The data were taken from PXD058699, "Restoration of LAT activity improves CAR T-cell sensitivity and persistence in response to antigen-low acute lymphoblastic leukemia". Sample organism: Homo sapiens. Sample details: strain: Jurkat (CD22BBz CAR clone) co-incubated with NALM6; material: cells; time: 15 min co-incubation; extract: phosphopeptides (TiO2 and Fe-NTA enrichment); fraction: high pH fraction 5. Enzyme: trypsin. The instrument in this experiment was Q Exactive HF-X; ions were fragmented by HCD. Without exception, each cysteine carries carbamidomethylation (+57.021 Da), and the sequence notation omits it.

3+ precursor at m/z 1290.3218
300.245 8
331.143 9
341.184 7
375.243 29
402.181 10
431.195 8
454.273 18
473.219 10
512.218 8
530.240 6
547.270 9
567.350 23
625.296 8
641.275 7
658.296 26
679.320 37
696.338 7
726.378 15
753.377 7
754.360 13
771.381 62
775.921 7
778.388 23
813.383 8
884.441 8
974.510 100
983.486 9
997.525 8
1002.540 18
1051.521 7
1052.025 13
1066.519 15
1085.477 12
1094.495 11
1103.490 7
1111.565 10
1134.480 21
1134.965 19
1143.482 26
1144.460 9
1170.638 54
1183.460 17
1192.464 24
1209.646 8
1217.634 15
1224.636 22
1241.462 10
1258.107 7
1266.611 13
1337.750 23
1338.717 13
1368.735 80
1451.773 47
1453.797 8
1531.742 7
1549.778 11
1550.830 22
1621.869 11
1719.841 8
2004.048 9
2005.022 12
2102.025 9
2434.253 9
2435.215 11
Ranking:
1. AMQAAGQIPATALLPTMTPDGLAVT(ph)PTPVPVVGSQMTR (99%)
Modified residues: phosphorylation on T25; Calculated monoisotopic mass: 3867.9338 Da; Mass error: +2.5 ppm; Explained intensity: 71%; Bond coverage: 18 of 37; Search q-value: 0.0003; Species: Homo sapiens; Measured neutral mass: 3867.944 Da; Order not fixed by the main ion series: A1-Q3, P9-A12, T16-T18, D20-L22, A23-T25, P26-T27, P28-V29, P30-V31, G33-R38
Assignments: y(6) (679.320); y(7) (778.388); y(9) (974.510); y(11) (1170.638); y(13) (1368.735); y(16) (1719.841); y(19) (2005.022); y(20) (2102.025); y(20)^2+ (1051.521); y(23) (2435.215); y(24)^2+ (1266.611); y(30)^2+ (1549.778); b(3) (331.143); b(4) (402.181); b(5) (473.219); b(6) (530.240); b(7) (658.296); b(8) (771.381); b(12) (1111.565); b(13) (1224.636); b(14) (1337.750); y(14)-98 (1451.773); y(14)-18 (1531.742); y(14)-98^2+ (726.378); y(15)-98 (1550.830); y(15)-98^2+ (775.921); y(16)-98 (1621.869); y(20)-98 (2004.048); y(20)-98^2+ (1002.540); y(24)-98 (2434.253); y(24)-98^2+ (1217.634); y(24)-17^2+ (1258.107); b(7)-17 (641.275); b(8)-18 (753.377); b(8)-17 (754.360); internal PATA (341.184); internal PTMT (431.195); internal PATALL (567.350); y(20)^2+ M+1 (1052.025)